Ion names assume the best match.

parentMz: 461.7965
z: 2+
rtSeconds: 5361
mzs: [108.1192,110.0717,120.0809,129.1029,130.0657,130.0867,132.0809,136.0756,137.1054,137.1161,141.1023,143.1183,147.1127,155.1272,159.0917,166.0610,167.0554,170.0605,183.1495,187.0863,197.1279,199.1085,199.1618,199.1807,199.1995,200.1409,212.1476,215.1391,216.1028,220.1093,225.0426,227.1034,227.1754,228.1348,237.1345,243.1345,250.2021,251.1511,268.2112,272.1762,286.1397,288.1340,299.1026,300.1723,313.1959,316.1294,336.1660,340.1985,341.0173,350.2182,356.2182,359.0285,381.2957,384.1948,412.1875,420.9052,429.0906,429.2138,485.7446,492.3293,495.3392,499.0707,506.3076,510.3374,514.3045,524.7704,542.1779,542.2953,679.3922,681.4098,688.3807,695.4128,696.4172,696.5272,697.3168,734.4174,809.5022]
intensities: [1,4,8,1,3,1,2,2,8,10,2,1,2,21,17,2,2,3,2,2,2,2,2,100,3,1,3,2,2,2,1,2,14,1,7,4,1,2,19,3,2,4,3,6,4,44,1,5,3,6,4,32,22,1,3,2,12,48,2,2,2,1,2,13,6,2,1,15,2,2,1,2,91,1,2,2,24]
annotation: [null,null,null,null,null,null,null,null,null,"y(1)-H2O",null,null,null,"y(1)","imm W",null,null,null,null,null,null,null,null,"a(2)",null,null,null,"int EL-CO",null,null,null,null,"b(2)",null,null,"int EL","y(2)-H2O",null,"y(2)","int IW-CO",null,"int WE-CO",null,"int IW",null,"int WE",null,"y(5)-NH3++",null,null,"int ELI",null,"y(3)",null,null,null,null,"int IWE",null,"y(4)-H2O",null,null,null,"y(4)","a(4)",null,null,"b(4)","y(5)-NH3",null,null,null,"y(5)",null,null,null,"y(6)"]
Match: IIWELIK(+8) 99%
Mods: a heavy SILAC label on K7
Chemical formula: C40[13C]6H75N7[15N]2O10
Monoisotopic mass: 921.5779 Da
Matched intensity: 74%
Bond coverage: 6 of 6
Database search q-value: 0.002
Source protein: Isocitrate dehydrogenase [NADP] cytoplasmic (IDH1, O75874)
Position in protein: 21-27
Taxon: Homo sapiens
Observed mass: 921.578 Da
Order taken from the database: none

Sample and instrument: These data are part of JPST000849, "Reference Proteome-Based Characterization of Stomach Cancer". Derived from Homo sapiens. Conditions of this sample: strain: SNU-1; material: cells; health: stomach cancer; fraction: fraction 7. Protease used: trypsin. Acquisition: HCD on Q Exactive.